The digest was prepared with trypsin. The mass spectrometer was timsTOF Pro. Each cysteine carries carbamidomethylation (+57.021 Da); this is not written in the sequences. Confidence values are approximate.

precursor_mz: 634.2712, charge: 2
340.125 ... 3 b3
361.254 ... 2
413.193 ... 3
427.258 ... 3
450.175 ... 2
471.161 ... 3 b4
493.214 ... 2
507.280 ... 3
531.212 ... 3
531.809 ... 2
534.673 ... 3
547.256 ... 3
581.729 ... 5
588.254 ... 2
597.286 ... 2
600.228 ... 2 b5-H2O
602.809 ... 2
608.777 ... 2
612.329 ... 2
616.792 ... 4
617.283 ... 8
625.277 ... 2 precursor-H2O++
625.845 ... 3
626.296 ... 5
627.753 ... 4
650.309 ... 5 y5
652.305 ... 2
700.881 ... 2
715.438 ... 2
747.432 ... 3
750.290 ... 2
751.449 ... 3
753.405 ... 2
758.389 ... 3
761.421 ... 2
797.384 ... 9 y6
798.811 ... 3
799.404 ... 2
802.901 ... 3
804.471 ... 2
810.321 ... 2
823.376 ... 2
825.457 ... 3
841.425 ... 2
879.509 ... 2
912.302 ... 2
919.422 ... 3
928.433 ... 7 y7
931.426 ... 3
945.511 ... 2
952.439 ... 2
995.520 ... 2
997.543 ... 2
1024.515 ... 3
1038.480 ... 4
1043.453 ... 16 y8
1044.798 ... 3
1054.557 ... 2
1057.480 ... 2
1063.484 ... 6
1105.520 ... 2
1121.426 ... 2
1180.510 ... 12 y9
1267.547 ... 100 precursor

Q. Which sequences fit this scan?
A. SHDMFMCALR
P(correct): 0.98

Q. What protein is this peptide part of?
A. Uncharacterized protein (AM587_10009344, W2NBK9), residues 99 to 108; it is shared, with other genes numbering 1.

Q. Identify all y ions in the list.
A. y5, y6, y7, y8 and y9.

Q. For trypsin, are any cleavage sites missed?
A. Missed sites: 0.